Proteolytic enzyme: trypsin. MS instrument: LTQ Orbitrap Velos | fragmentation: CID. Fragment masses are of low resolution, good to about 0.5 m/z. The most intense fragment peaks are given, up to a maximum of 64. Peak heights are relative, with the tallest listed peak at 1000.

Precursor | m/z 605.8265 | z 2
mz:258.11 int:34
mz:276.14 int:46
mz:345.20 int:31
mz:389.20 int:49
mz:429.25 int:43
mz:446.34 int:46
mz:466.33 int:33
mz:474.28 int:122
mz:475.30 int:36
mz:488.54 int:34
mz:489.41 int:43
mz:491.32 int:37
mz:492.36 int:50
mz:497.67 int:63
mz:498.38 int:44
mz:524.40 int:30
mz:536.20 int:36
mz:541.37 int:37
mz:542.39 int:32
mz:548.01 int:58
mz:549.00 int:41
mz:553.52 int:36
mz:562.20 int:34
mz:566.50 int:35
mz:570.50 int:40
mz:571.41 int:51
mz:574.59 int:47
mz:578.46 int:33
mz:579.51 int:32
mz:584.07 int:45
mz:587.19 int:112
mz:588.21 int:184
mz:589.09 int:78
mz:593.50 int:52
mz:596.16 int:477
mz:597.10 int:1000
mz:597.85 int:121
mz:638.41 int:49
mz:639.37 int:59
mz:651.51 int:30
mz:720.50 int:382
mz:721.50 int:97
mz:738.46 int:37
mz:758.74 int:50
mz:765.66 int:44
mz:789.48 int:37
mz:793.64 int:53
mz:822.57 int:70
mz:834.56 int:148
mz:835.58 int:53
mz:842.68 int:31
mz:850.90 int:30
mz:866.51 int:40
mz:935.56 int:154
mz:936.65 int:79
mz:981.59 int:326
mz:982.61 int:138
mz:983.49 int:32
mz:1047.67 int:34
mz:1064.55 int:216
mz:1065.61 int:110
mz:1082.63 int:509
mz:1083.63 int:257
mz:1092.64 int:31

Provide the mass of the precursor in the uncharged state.
1209.638 Da, the result of (m/z minus 1.00728) times 2.

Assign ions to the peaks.
y2 276.14, b4-NH3 474.28, b4-NH3 M+1 475.30, b4 491.32, b5-NH3 571.41, precursor-H2O++ 597.10, y6 720.50, y6 M+1 721.50, b7 822.57, y7 834.56, y7 M+1 835.58, b8 935.56, b8 M+1 936.65, y8 981.59, y8 M+1 982.61, b9-NH3 1047.67, b9 1064.55, y9 1082.63, y9 M+1 1083.63

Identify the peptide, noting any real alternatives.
{"KTFNPSFIEK": "99%"}

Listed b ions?
b4, b7, b8 and b9.